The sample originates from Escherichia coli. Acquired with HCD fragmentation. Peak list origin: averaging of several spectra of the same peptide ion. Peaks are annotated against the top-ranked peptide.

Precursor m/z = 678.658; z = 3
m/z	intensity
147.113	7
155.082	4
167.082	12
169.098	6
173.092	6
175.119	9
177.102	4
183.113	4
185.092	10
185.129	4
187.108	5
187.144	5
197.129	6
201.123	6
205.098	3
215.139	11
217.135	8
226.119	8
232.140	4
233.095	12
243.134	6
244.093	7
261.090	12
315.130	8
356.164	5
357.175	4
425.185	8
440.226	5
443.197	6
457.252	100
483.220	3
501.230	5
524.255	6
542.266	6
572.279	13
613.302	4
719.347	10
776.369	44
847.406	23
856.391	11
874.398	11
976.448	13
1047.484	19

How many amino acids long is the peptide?
19 amino acid residues.

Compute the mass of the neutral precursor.
2032.952 Da, obtained as 3 × (m/z − 1.00728).

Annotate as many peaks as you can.
169.098 is internal-SV-H2O | 175.119 is y1 | 177.102 is internal-GF-CO | 183.113 is internal-IS-H2O | 185.129 is internal-IA | 187.108 is internal-SV | 201.123 is internal-IS | 205.098 is internal-GF | 215.139 is internal-EI-CO | 226.119 is internal-PQ | 232.140 is y2 | 233.095 is a2 | 243.134 is internal-EI | 244.093 is internal-NE | 261.090 is b2 | 315.130 is internal-ANE | 356.164 is b3-H2O | 357.175 is internal-NEI | 440.226 is y4-NH3 | 443.197 is b4-H2O | 457.252 is y4 | 542.266 is b5-H2O | 572.279 is y5 | 613.302 is b6-H2O | 719.347 is y6 | 776.369 is y7 | 847.406 is y8 | 856.391 is b8-H2O | 874.398 is b8 | 976.448 is y9 | 1047.484 is y10

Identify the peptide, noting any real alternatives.
EMISVANEIAEAGFDPQGR
Conf.: confident, 99%
Alternatives: nothing close

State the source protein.
Replicative DNA helicase DnaB (dnaB, P0ACB0), residues 134 to 152.

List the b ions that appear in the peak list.
b2 and b8.

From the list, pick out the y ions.
y1, y2, y4, y5, y6, y7, y8, y9 and y10.